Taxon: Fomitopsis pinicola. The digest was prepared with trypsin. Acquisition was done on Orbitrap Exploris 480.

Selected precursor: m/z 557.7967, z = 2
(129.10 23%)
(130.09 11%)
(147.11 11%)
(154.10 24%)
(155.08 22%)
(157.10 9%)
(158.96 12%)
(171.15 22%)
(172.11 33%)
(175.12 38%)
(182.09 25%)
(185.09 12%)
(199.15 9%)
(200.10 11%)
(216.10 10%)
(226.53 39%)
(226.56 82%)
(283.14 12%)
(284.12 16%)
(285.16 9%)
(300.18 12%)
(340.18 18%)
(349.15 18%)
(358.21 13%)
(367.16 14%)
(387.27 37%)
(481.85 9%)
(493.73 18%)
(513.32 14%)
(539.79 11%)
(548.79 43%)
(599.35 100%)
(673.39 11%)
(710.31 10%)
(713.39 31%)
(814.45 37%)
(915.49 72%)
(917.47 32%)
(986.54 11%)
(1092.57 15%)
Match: QATTNPDVLR
Posterior probability: 99%
Mods: none; Chemical formula: C46H79N15O17; Error: +0.9 ppm; Share of listed intensity explained: 52%; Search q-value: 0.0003; Neutral mass: 1113.579 Da
Ion assignments:
172.11 a2
175.12 y1
182.09 b2-H2O
200.10 b2
216.10 int TN
283.14 b3-H2O
284.12 b3-NH3
300.18 y5^2+
387.27 y3
548.79 precursor-H2O^2+
599.35 y5
710.31 b7-H2O
713.39 y6
814.45 y7
915.49 y8
986.54 y9